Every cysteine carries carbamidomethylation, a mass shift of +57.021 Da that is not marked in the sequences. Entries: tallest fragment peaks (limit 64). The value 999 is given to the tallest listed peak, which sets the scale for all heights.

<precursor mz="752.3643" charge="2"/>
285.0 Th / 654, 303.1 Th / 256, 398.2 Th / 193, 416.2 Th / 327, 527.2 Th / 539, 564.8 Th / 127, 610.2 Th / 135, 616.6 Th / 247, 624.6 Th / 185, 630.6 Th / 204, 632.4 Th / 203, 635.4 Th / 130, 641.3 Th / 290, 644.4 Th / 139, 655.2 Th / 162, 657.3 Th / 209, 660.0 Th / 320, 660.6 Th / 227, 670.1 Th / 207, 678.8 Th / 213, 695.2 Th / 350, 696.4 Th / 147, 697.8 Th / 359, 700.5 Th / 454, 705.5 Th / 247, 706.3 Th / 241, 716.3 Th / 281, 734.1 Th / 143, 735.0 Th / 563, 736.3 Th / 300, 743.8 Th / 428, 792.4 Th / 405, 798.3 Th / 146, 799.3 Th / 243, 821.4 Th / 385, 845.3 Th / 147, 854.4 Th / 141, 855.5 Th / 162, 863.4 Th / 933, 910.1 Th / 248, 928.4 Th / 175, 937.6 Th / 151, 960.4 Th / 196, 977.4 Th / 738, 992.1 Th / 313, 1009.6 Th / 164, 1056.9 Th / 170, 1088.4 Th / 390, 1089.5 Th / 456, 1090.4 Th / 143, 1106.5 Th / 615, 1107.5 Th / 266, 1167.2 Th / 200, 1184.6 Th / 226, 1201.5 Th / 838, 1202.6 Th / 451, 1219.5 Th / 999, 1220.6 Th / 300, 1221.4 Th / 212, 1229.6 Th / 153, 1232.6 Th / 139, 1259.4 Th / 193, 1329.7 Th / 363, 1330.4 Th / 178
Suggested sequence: NAVLENACSELGAR
Estimated confidence: 0.99
Competing matches: none in contention
Modified residues: only the fixed ones; Precursor error: -0.5 ppm; Explained intensity: 50%; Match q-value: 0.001; Precursor neutral mass: 1502.714 Da
Peak annotations: 1219.5 is y11; 863.4 is y8; 1201.5 is b11; 977.4 is y9; 285.0 is b3; 1106.5 is y10; 527.2 is b5; 1202.6 is b11 13C; 792.4 is y7; 1088.4 is b10; 1329.7 is b13; 416.2 is y4; 660.0 is y12^2+; 1220.6 is y11 13C; 641.3 is b6; 1107.5 is y10 13C; 303.1 is y3; 632.4 is y6; 960.4 is y9-NH3; 398.2 is b4; 845.3 is y8-H2O; 854.4 is b8-H2O; 610.2 is y11^2+

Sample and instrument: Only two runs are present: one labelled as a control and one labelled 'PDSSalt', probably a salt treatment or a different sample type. The proteins underwent trypsin digestion. Peptides were fragmented with CID. MS2 resolution: low (0.5 m/z tolerance).